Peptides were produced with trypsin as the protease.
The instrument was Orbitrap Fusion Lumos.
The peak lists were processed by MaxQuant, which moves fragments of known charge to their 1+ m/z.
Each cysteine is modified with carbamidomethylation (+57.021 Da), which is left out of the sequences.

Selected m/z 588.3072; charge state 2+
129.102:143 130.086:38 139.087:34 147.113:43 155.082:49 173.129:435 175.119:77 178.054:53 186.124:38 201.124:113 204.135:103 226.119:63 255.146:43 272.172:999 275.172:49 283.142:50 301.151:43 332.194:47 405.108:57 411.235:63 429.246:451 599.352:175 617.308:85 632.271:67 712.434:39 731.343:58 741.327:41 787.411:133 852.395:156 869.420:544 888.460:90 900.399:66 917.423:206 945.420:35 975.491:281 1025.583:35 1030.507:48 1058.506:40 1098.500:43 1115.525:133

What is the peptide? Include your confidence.
SISTGLMVDPR (prob. 99%)

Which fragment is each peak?
173.129 (a2); 175.119 (y1); 201.124 (b2); 255.146 (y2-NH3); 272.172 (y2); 617.308 (y5); 787.411 (y7); 888.460 (y8); 975.491 (y9)

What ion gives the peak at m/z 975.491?
The ion y9 gives the peak at m/z 975.491; it corresponds to the last 9 residues (STGLMVDPR), charge 1+.

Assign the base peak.
The ion y2 gives the peak at m/z 272.172; it corresponds to the last 2 residues (PR), charge 1+.

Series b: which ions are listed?
b2.

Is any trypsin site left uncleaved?
There are none.